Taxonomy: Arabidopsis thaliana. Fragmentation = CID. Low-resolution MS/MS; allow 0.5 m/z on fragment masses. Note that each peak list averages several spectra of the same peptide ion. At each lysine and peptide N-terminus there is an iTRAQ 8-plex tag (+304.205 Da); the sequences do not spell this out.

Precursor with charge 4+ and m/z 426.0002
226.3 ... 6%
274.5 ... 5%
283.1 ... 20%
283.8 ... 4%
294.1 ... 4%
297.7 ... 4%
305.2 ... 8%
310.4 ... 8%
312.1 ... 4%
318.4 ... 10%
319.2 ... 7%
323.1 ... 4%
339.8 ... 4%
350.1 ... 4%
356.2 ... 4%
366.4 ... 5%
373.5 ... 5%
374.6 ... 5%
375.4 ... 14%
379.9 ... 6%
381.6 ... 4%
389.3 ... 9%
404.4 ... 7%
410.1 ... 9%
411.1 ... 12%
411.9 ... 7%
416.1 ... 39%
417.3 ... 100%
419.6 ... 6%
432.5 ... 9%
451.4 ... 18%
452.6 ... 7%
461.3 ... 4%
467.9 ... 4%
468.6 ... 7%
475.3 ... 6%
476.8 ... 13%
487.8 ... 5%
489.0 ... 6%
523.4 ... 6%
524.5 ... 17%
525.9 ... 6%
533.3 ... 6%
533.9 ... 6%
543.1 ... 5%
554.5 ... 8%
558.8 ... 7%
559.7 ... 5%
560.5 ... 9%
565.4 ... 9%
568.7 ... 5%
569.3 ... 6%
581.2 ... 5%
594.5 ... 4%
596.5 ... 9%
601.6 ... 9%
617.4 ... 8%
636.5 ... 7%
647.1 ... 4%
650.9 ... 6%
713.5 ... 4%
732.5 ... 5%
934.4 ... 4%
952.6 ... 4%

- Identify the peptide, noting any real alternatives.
  FAAGTEAIANK
Probability: 99%

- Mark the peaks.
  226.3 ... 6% [none]
274.5 ... 5% [none]
283.1 ... 20% [y2^2]
283.8 ... 4% [none]
294.1 ... 4% [none]
297.7 ... 4% [none]
305.2 ... 8% [none]
310.4 ... 8% [none]
312.1 ... 4% [none]
318.4 ... 10% [none]
319.2 ... 7% [none]
323.1 ... 4% [none]
339.8 ... 4% [none]
350.1 ... 4% [none]
356.2 ... 4% [none]
366.4 ... 5% [none]
373.5 ... 5% [none]
374.6 ... 5% [none]
375.4 ... 14% [y4^2]
379.9 ... 6% [none]
381.6 ... 4% [none]
389.3 ... 9% [none]
404.4 ... 7% [none]
410.1 ... 9% [none]
411.1 ... 12% [y5^2]
411.9 ... 7% [none]
416.1 ... 39% [none]
417.3 ... 100% [none]
419.6 ... 6% [none]
432.5 ... 9% [b6-18^2]
451.4 ... 18% [y1]
452.6 ... 7% [none]
461.3 ... 4% [none]
467.9 ... 4% [none]
468.6 ... 7% [none]
475.3 ... 6% [none]
476.8 ... 13% [b7^2]
487.8 ... 5% [none]
489.0 ... 6% [none]
523.4 ... 6% [b2]
524.5 ... 17% [b8-18^2]
525.9 ... 6% [y7^2]
533.3 ... 6% [none]
533.9 ... 6% [none]
543.1 ... 5% [none]
554.5 ... 8% [y8^2]
558.8 ... 7% [none]
559.7 ... 5% [none]
560.5 ... 9% [none]
565.4 ... 9% [y2]
568.7 ... 5% [none]
569.3 ... 6% [none]
581.2 ... 5% [none]
594.5 ... 4% [b3]
596.5 ... 9% [none]
601.6 ... 9% [none]
617.4 ... 8% [none]
636.5 ... 7% [y3]
647.1 ... 4% [none]
650.9 ... 6% [none]
713.5 ... 4% [none]
732.5 ... 5% [none]
934.4 ... 4% [none]
952.6 ... 4% [b7]

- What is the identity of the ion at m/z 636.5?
  mz=636.5; ion=y3; description=the last 3 residues (ANK), charge 1+

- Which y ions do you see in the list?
  y1, y2, y3, y4, y5, y7 and y8.

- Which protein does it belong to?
  Phosphoglycerate kinase 1, chloroplastic (PGK1, Q9LD57), residues 407 to 417.

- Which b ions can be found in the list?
  b2, b3 and b7.